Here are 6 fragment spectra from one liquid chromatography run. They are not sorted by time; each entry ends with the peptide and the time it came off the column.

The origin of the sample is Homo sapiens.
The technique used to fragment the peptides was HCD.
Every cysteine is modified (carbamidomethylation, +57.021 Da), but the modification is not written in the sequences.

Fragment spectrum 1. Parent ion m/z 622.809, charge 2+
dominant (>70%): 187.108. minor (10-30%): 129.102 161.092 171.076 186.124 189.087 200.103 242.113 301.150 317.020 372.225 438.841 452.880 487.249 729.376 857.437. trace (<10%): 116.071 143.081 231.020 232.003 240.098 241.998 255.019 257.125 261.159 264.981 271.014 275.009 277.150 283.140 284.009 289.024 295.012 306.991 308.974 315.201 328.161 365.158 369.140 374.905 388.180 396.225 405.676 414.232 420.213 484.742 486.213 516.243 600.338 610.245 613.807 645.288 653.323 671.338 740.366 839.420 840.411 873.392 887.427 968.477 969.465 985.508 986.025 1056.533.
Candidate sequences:
1) STAQQELDGKPA | almost certain, 99%
Matched peaks: a2 = 161.092 | b2-H2O = 171.076 | int(GK) = 186.124 | y2 = 187.108 | b2 = 189.087 | int(AQ) = 200.103 | b3-H2O = 242.113 | int(QQ) = 257.125 | int(TAQ-H2O) = 283.140 | int(TAQ) = 301.150 | y3 = 315.201 | int(AQQ) = 328.161 | y4 = 372.225 | b4 = 388.180 | int(LDGK) = 414.232 | y8-H2O²⁺ = 420.213 | y9-NH3²⁺ = 484.742 | y5 = 487.249 | b5 = 516.243 | y6 = 600.338 | parent-H2O²⁺ = 613.807 | b6 = 645.288 | y7 = 729.376 | b7-H2O = 740.366 | y8-H2O = 839.420 | y8-NH3 = 840.411 | y8 = 857.437 | b8 = 873.392 | y9-NH3 = 968.477 | y9 = 985.508 | y10 = 1056.533
RT: 29.2 min

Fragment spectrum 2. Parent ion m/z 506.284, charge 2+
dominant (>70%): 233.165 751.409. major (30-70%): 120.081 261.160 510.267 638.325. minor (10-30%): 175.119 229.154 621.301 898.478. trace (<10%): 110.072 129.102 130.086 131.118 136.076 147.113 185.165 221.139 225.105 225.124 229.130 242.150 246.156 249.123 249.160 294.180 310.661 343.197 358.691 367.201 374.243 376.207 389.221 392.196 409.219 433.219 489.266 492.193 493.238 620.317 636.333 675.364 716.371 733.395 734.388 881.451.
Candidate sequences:
1) LFLQTYAR | almost certain, 99%
Matched peaks: F immonium = 120.081 | Y immonium = 136.076 | y1 = 175.119 | y2-NH3 = 229.130 | a2 = 233.165 | int(LQ) = 242.150 | y2 = 246.156 | b2 = 261.160 | y5-H2O²⁺ = 310.661 | int(LQT) = 343.197 | y6-H2O²⁺ = 367.201 | b3 = 374.243 | y6²⁺ = 376.207 | int(FLQ) = 389.221 | y3-NH3 = 392.196 | y3 = 409.219 | y4-NH3 = 493.238 | y4 = 510.267 | y5-H2O = 620.317 | y5-NH3 = 621.301 | y5 = 638.325 | y6-H2O = 733.395 | y6-NH3 = 734.388 | y6 = 751.409 | y7-NH3 = 881.451 | y7 = 898.478
RT: 44.7 min

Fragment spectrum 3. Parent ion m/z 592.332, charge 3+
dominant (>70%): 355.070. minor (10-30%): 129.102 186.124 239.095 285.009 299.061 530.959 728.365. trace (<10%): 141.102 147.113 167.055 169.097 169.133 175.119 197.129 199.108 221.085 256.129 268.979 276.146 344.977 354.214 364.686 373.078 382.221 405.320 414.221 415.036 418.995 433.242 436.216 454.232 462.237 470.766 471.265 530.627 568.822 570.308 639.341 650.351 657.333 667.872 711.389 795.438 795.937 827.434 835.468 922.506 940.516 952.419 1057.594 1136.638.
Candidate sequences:
1) GKPASPTPVIVASHTANK | almost certain, 99%
Matched peaks: y1-H2O = 129.102 | y1 = 147.113 | b2-NH3 = 169.097 | b2 = 186.124 | int(PAS) = 256.129 | b4 = 354.214 | y7²⁺ = 364.686 | y8²⁺ = 414.221 | y4 = 433.242 | y9²⁺ = 470.766 | y9²⁺ isotope = 471.265 | y16³⁺ = 530.627 | y11²⁺ = 568.822 | y5 = 570.308 | b7 = 639.341 | y6 = 657.333 | y13²⁺ = 667.872 | y14²⁺ = 711.389 | y7 = 728.365 | y16²⁺ = 795.438 | y16²⁺ isotope = 795.937 | y8 = 827.434 | b9 = 835.468 | y9-H2O = 922.506 | y9 = 940.516 | y11 = 1136.638
RT: 31.3 min

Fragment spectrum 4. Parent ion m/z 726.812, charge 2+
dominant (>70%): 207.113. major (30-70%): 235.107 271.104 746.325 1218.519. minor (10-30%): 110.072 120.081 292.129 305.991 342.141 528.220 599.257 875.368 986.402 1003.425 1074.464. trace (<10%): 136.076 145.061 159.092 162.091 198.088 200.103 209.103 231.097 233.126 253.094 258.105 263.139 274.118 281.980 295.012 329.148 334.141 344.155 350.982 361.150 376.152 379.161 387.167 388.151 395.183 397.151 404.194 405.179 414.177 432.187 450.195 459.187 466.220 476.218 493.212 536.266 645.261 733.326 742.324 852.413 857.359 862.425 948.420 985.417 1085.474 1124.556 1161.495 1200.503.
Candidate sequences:
1) SFGSAQEFAWAHD | almost certain, 99%
Matched peaks: H immonium = 110.072 | F immonium = 120.081 | int(GS) = 145.061 | W immonium = 159.092 | int(AQ) = 200.103 | a2 = 207.113 | int(AH) = 209.103 | b2 = 235.107 | y2-H2O = 253.094 | y2 = 271.104 | b3-H2O = 274.118 | b3 = 292.129 | int(AQE) = 329.148 | y3 = 342.141 | int(GSAQ) = 344.155 | b4-H2O = 361.150 | b4 = 379.161 | int(QEF-H2O) = 387.167 | int(WAH) = 395.183 | int(QEF) = 405.179 | b5-H2O = 432.187 | b5 = 450.195 | int(AWAH) = 466.220 | y8-H2O²⁺ = 493.212 | y4 = 528.220 | y5 = 599.257 | y6 = 746.325 | y7-H2O = 857.359 | y7 = 875.368 | y8-H2O = 985.417 | y8-NH3 = 986.402 | y8 = 1003.425 | y9 = 1074.464 | y10 = 1161.495 | y11-H2O = 1200.503 | y11 = 1218.519
RT: 48.7 min

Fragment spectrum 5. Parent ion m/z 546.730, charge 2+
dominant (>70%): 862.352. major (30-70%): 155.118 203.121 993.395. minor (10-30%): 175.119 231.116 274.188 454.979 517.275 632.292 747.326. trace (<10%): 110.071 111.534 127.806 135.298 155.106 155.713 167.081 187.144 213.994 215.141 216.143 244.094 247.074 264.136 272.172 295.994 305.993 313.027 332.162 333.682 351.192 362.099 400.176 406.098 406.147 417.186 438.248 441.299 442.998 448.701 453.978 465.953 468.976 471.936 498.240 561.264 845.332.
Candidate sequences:
1) VMDDDNEVR | highly likely, 90%
Matched peaks: y1 = 175.119 | a2 = 203.121 | b2 = 231.116 | int(NE) = 244.094 | int(MD) = 247.074 | y2 = 274.188 | int(MDD) = 362.099 | y4 = 517.275 | y6 = 747.326 | y7-NH3 = 845.332 | y7 = 862.352 | y8 = 993.395
RT: 26.1 min

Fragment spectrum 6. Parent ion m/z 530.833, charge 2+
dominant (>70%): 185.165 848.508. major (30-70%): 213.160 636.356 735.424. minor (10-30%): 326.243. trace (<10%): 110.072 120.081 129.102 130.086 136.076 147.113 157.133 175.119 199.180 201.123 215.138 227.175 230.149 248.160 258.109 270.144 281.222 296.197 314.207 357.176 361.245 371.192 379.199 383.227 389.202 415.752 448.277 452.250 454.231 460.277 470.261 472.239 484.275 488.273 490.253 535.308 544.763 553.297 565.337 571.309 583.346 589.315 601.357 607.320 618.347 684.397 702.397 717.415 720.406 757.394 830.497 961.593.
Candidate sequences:
1) VIIVTSSLTK | almost certain, 99%
Matched peaks: y1-H2O = 129.102 | y1-NH3 = 130.086 | y1 = 147.113 | a2 = 185.165 | int(II-CO) = 199.180 | int(VT) = 201.123 | b2 = 213.160 | int(LT) = 215.138 | int(II) = 227.175 | y2-H2O = 230.149 | y2 = 248.160 | int(IVT-H2O) = 296.197 | int(IVT) = 314.207 | b3 = 326.243 | y3 = 361.245 | int(TSSL) = 389.202 | y8-H2O²⁺ = 415.752 | y4 = 448.277 | y5 = 535.308 | y6-H2O = 618.347 | y6 = 636.356 | y7-H2O = 717.415 | y7 = 735.424 | y8-H2O = 830.497 | y8 = 848.508 | y9 = 961.593
RT: 42.0 min